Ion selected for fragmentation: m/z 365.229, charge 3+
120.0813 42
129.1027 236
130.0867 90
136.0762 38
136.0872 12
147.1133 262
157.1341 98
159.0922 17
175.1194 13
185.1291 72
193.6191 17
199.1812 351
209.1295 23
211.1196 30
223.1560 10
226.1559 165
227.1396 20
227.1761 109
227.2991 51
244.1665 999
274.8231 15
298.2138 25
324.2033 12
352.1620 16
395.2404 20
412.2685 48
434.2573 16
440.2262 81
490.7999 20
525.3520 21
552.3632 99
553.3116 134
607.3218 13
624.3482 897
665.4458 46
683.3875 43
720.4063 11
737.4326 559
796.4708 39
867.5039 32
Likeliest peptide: ILALARPDPK (99%)
PTMs: none; Molecular formula: C50H88N14O13; Theoretical neutral mass: 1092.6655 Da; Matched intensity: 56%; Bond coverage: 6 of 9; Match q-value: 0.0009; Peptide ends: one end was not made by the enzyme; Stretches of unproven order: A5-D8
Fragment matches:
| m/z | ion |
|---|---|
| 129.1027 | y1-H2O |
| 130.0867 | y1-NH3 |
| 147.1133 | y1 |
| 157.1341 | LA-CO internal |
| 185.1291 | LA internal |
| 199.1812 | a2 |
| 226.1559 | y2-H2O |
| 227.1396 | y2-NH3 |
| 227.1761 | b2 |
| 244.1665 | y2 |
| 298.2138 | b3 |
| 412.2685 | ALAR internal |
| 434.2573 | y8++ |
| 440.2262 | ARPD internal |
| 490.7999 | y9++ |
| 683.3875 | y6 |
| 796.4708 | y7 |
| 867.5039 | y8 |

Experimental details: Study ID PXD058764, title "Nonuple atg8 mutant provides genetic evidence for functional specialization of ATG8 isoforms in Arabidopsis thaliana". Organism: Arabidopsis thaliana. Sample conditions: strain: Col-0; material: seedlings, 7-day-old; extract: streptavidin pull-down of biotinylated proteins, on-bead trypsin digest. Proteins were cut into peptides with trypsin. Spectra were acquired by HCD fragmentation; the instrument was Orbitrap Exploris 480.